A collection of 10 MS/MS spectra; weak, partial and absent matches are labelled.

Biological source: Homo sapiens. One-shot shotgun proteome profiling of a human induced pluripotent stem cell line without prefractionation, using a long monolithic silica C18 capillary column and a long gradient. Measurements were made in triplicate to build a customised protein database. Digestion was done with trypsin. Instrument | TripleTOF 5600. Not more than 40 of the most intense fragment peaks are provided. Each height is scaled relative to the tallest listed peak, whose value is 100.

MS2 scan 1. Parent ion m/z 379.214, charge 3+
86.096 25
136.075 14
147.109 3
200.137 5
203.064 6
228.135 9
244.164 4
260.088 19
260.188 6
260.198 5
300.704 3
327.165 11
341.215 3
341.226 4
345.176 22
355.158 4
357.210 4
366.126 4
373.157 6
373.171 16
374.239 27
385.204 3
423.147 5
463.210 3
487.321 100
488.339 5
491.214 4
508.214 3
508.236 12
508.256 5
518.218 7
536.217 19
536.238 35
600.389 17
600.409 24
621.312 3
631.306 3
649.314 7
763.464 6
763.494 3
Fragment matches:
487.32  y4
536.24  b5
374.24  y3
86.10  imm(L/I)
600.41  y5
345.18  a4
260.09  b3
373.17  b4
136.08  imm(Y)
508.24  a5
228.14  int IN
649.31  b6
518.22  b5-H2O
203.06  b2
763.46  y6
260.20  y2
200.14  int IN-CO
357.21  y3-NH3
355.16  b4-H2O
244.16  y4++
631.31  b6-H2O
341.22  int IIN
300.70  y5++
Suggested sequence: SDGIYIINLK
Match confidence: very strong, 99%
Modifications: none
Intensity explained: 78%

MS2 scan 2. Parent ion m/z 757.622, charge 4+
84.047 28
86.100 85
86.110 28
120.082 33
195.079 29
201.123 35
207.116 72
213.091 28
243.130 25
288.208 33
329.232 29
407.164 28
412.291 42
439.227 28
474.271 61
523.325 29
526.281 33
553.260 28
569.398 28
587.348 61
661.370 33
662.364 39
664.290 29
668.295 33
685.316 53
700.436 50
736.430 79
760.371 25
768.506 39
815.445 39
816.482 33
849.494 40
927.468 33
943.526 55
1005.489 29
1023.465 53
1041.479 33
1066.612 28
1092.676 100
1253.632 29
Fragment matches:
86.10  imm(L/I)
207.12  a2
474.27  y4
587.35  y5
943.53  y8
700.44  y6
120.08  imm(F)
288.21  y2
Suggested sequence: SFPDTGSLNLELEEQNPNVQDILGELR
Match confidence: weak, 60%
Runners-up: none of these (weak, 40%)

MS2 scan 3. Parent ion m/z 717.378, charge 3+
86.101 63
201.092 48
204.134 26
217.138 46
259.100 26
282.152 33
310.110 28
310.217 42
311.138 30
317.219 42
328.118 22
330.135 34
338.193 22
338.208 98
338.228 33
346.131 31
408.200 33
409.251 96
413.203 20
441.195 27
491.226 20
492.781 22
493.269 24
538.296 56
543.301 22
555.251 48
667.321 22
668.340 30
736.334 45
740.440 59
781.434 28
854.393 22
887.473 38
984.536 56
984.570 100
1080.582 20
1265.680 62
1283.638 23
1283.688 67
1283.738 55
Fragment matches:
984.57  y8
338.21  b3
409.25  b4
1283.69  y11
1265.68  y11-H2O
740.44  y6
538.30  b5
310.22  a3
317.22  y3
311.14  int FY
781.43  int PFYFIL
204.13  y2
492.78  y8++
543.30  y9++
667.32  b6
Suggested sequence: [Gln->pyro-Glu]-QLLAEESLPTTPFYFILGK
Match confidence: very strong, 99%
Modifications: cyclisation to pyroglutamate on the N-terminus
Intensity explained: 48%

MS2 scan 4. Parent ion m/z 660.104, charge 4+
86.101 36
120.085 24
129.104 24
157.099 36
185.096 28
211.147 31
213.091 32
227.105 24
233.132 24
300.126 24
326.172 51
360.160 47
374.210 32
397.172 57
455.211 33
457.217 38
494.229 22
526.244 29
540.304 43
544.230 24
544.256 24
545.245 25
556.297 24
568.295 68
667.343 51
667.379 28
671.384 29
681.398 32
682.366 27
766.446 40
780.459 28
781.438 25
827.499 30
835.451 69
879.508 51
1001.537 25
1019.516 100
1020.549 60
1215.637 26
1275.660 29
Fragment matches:
835.45  y7
568.30  b5
397.17  int PSPD
326.17  int PLD
879.51  b8
540.30  a5
455.21  int PLDE
211.15  b2
1275.66  b12
780.46  b7
1001.54  y9-H2O
Suggested sequence: IPLDELVVPSPDFPVPSPYLLSDK
Match confidence: strong, 90%
Modifications: none
Intensity explained: 34%

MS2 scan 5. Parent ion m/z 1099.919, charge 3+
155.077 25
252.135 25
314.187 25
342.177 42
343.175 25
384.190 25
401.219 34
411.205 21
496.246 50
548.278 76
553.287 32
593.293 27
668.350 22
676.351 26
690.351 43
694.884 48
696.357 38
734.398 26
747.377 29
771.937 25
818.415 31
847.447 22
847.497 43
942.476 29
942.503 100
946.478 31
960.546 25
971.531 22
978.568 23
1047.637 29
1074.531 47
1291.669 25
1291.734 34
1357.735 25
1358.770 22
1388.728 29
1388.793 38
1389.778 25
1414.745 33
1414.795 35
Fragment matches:
942.50  y17++
548.28  y4
694.88  y12++
1074.53  b13
342.18  int AAAQ
401.22  y3
1414.75  b17
818.42  b11
946.48  b12
747.38  b10
676.35  b9
960.55  y8
1357.74  b16
252.14  b3
384.19  y3-NH3
Suggested sequence: GPPGPGAAAAAQQLGLGPPFPGPPFSILSVFPER
Match confidence: strong, 90%
Modifications: none
Intensity explained: 45%

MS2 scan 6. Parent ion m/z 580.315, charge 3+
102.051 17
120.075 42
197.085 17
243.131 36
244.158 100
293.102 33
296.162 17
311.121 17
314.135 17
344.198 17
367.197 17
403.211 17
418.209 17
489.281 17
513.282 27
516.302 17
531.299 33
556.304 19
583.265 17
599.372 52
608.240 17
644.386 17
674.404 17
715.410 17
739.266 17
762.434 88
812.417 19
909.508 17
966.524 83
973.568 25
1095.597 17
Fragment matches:
762.43  y6
966.52  y8
599.37  y5
243.13  int LE
531.30  b5
513.28  b5-H2O
812.42  b8-H2O
296.16  b3-NH3
367.20  b4-NH3
644.39  b6
909.51  y7
Suggested sequence: QLAAFLEGFYEIIPK
Match confidence: strong, 90%
Modifications: none
Intensity explained: 46%

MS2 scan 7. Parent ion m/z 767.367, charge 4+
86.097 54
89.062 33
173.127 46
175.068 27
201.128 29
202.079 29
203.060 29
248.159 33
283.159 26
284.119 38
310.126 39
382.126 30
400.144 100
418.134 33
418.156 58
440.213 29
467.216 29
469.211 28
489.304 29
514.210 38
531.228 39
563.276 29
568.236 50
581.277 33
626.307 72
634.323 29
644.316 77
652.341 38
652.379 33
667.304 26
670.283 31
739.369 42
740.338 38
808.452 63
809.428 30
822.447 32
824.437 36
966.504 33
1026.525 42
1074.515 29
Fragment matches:
400.14  b4-H2O
644.32  b6
626.31  b6-H2O
808.45  y8
418.16  b4
86.10  imm(L/I)
568.24  int PSNPGD
1026.53  y10
514.21  b5-NH3
248.16  y2
489.30  y5
175.07  a2
Suggested sequence: DSNTILLPSNPGDVTSMVAQAM[Oxidation]GVYGALTK
Match confidence: weak, 60%
Runners-up: none of these (weak, 40%)

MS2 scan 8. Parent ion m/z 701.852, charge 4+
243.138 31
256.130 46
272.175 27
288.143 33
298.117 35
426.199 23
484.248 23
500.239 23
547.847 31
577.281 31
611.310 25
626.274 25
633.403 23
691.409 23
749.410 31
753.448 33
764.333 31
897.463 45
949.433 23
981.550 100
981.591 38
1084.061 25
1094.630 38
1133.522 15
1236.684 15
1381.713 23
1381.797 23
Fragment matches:
981.55  y8
256.13  b3
1094.63  y9
753.45  y6-NH3
1084.06  y18++
426.20  int PVGDG
633.40  y5
1381.80  y11
Suggested sequence: [Acetyl]-AAAEGPVGDGELWQTWLPNHVVFLR
Match confidence: strong, 90%
Modifications: acetylation on the N-terminus
Intensity explained: 37%

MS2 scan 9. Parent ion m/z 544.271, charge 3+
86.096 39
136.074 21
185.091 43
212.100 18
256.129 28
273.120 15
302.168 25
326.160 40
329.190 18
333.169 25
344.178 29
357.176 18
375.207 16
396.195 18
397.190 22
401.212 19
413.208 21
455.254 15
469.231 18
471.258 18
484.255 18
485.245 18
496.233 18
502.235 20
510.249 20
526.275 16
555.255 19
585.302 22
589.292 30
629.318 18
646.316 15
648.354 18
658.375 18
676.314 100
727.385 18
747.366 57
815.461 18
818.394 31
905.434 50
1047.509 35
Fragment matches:
676.31  y7
747.37  y8
905.43  y10
185.09  b2
1047.51  y12
818.39  y9
589.29  y6
256.13  b3
629.32  y15-NH3++
357.18  b4
396.20  b5-H2O
273.12  int SGQ
Suggested sequence: [Acetyl]-AAATGAVAASAASGQAEGK
Match confidence: very strong, 99%
Modifications: acetylation on the N-terminus
Intensity explained: 43%

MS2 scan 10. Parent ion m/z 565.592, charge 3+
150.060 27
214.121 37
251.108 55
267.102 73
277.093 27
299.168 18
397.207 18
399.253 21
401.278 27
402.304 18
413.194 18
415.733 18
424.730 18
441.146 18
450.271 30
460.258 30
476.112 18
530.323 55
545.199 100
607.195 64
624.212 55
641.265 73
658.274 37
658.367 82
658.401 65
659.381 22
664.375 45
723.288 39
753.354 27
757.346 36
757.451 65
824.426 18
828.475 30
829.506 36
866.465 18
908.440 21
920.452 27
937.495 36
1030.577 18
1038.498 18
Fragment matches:
545.20  b5
641.27  b6-NH3
251.11  y2
658.27  b6
757.35  b7
150.06  y1
753.35  y6
1038.50  b10-NH3
Suggested sequence: NNSNDIVNAIM[Oxidation]ELTM
Match confidence: strong, 85%
Runners-up: none of these (very weak, 15%)
Modifications: oxidation on M11
Intensity explained: 26%